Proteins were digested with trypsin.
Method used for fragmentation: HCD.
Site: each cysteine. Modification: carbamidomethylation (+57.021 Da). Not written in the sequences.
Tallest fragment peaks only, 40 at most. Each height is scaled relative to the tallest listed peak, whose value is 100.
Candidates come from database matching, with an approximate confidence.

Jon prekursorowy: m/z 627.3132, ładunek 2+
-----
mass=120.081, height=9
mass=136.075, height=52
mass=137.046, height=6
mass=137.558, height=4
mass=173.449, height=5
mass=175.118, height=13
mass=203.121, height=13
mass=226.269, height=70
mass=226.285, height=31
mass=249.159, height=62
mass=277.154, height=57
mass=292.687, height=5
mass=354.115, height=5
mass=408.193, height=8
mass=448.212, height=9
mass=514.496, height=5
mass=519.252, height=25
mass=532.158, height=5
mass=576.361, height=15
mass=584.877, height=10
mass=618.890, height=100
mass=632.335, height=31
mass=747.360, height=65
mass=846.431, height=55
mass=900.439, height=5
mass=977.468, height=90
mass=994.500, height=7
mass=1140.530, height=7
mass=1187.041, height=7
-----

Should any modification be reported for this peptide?
No, there is none to report.

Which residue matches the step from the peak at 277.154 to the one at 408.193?
Here the gap is 131.039, a match for methionine (M) with its residue mass of 131.040.

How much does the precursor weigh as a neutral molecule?
The value is 1252.612 Da, the product of (m/z − 1.00728) and 2.

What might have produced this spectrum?
LYMVDLAGSER
Match probability: 99%

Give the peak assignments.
{"imm(Y)": 136.075, "y1": 175.118, "a2": 249.159, "b2": 277.154, "b3": 408.193, "y4": 448.212, "y5": 519.252, "y6": 632.335, "y7": 747.360, "y8": 846.431, "y9": 977.468, "y10": 1140.530}

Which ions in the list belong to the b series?
b2 and b3.

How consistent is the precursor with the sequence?
The error is -0.3 ppm relative to the theoretical m/z of 627.3134.